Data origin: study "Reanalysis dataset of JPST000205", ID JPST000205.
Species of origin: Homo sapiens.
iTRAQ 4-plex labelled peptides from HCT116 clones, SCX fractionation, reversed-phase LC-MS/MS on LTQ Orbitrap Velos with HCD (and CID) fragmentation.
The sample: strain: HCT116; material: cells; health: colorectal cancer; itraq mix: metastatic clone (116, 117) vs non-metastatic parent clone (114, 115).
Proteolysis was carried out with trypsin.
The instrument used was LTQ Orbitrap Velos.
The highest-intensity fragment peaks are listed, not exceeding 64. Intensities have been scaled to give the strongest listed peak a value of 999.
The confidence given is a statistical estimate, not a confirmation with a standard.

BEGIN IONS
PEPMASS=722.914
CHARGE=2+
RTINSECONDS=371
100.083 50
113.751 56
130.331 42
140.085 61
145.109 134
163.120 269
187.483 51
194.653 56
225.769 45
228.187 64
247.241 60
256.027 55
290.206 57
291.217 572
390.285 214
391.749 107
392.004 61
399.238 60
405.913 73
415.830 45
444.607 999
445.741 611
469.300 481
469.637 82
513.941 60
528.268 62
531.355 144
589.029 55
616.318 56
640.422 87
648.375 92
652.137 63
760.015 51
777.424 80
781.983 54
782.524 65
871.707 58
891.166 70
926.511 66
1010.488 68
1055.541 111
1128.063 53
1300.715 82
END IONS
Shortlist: {"[+144.1021]-K[+144.1021]NHEEEVK[+144.1021]": 0.99}
Elemental formula: C54[13C]9H105N16[15N]3O19
Bond coverage: 6 of 7
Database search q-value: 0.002
Protein match: Keratin, type I cytoskeletal 18 (KRT18, P05783)
Organism: Homo sapiens
Observed mass: 1443.813 Da
Residues the ladder does not order: K1-N2
Matched peaks:
y(1)	291.217
y(2)	390.285
y(4)	648.375
y(5)	777.424
b(2)	531.355
b(4)++	399.238
b(5)	926.511
b(6)	1055.541
b(6)++	528.268
y(7)-H2O	1010.488
a(3)	640.422